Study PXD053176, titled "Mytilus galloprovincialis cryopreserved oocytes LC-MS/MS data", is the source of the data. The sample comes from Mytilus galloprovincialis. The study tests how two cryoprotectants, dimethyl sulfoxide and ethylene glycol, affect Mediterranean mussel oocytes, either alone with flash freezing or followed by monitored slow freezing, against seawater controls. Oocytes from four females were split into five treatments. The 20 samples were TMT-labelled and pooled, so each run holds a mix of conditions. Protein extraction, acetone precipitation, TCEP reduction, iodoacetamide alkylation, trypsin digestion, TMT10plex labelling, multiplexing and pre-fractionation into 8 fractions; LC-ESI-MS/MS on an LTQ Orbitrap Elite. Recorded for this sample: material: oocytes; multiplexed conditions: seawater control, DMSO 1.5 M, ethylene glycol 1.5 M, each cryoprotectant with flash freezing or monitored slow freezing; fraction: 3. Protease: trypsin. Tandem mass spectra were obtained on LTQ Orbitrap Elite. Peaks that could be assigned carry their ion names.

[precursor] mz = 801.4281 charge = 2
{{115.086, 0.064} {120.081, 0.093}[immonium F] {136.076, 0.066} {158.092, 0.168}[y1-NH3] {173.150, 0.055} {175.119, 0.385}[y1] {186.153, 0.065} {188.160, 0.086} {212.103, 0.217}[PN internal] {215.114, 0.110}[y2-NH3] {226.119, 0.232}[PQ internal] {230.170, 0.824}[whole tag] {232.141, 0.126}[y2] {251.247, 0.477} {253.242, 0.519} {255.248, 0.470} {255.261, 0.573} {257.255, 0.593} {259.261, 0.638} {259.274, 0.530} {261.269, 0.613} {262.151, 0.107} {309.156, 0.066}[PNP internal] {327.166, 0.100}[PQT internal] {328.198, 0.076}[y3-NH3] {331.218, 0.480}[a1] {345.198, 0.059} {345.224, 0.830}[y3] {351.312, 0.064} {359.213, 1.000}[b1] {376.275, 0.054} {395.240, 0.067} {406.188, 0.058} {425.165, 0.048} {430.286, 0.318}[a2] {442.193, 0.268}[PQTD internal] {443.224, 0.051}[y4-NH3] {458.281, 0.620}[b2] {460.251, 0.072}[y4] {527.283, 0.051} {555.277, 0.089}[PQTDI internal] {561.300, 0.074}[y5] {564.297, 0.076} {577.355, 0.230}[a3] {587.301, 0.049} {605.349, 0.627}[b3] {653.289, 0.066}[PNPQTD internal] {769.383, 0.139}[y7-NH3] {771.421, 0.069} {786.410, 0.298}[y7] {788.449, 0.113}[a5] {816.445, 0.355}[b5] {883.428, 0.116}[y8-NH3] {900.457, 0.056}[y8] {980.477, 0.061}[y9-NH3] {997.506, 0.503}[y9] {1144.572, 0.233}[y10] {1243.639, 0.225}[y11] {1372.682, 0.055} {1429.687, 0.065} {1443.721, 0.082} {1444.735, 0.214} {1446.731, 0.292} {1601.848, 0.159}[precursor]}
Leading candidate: (+229.16)-EVFPNPQTDIGR (prob. 99%)
Modifications: a TMT 6/10/11-plex tag on the N-terminus | Molecular formula: C68[13C]4H113N18[15N]O22 | Monoisotopic mass: 1600.8412 Da | Precursor error: +0.3 ppm | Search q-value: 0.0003 | Observed mass: 1600.842 Da